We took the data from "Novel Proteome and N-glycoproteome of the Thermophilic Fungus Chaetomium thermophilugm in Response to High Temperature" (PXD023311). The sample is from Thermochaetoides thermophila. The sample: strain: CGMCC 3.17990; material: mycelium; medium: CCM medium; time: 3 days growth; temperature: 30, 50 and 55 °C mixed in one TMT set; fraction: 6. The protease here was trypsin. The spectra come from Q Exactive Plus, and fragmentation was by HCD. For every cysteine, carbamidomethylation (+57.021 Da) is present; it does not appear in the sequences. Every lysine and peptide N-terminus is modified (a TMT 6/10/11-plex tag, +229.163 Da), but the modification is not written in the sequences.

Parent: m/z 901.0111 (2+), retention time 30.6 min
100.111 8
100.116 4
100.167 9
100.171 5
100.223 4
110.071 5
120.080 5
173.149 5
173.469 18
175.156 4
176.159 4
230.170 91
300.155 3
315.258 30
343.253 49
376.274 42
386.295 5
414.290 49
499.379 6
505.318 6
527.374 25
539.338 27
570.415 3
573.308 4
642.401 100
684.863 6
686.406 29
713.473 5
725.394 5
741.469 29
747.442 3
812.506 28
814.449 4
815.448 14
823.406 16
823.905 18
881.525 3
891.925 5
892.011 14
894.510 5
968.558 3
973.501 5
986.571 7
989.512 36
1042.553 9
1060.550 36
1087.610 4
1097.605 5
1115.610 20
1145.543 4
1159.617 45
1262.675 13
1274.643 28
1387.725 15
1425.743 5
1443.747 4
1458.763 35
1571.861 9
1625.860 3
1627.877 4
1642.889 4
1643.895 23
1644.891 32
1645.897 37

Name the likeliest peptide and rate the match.
IALDVASSEFYK (0.99)

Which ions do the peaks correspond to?
376.27: y1
539.34: y2
686.41: y3
815.45: y4
989.51: y6
1060.55: y7
1159.62: y8
1274.64: y9
1387.73: y10
1458.76: y11
343.25: b1
414.29: b2
527.37: b3
642.40: b4
741.47: b5
812.51: b6
986.57: b8
1115.61: b9
1262.68: b10
1425.74: b11
881.53: b7-H2O
968.56: b8-H2O
1097.61: b9-H2O
315.26: a1
386.30: a2
499.38: a3
713.47: a5
1087.61: a9
892.01: parent-H2O++
300.16: ALD internal
120.08: imm. F
230.17: cleaved tag

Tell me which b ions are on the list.
b1, b2, b3, b4, b5, b6, b8, b9, b10 and b11.

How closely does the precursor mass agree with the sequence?
m/z calculated: 901.0110. Resulting error: +0.1 ppm.

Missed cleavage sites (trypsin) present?
There are none.